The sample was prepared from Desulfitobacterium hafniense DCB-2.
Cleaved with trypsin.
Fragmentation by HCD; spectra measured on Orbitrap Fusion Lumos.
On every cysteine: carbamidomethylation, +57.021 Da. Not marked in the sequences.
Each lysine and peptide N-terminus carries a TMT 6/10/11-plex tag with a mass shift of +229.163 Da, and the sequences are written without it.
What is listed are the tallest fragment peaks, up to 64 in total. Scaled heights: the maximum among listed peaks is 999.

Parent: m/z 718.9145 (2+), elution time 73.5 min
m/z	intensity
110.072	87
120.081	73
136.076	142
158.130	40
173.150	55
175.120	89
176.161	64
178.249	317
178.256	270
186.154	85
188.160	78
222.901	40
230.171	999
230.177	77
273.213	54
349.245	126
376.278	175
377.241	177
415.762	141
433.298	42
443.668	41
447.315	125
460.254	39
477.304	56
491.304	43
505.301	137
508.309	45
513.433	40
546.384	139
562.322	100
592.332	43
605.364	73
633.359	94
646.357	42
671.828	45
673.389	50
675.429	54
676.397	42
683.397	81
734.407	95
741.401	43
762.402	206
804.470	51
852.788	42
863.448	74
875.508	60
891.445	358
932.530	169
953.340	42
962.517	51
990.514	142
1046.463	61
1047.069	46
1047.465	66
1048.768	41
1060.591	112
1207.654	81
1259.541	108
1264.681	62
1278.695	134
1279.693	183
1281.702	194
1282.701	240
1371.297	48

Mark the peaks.
447.315: y2 +KA
546.384: y3 +V
675.429: y4 +E
804.470: y5 +E
875.508: y6 +A
932.530: y7 +G
1060.591: y8 +Q
377.241: b1 +F
505.301: b2 +Q
562.322: b3 +G
633.359: b4 +A
762.402: b5 +E
891.445: b6 +E
990.514: b7 +V
349.245: a1
477.304: a2
605.364: a4
734.407: a5
863.448: a6
962.517: a7
120.081: imm. F
230.171: tag ion

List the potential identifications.
FQGAEEVKA [0.99]

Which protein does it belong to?
histidine kinase (Dhaf_1253, B8G195), residues 630 to 638.

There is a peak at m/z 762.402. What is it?
m/z 762.402 is labelled b5, which refers to the first 5 residues (FQGAE), charge 1+.

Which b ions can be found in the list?
b1, b2, b3, b4, b5, b6 and b7.

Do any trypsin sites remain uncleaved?
The number of missed sites is 1: after K8.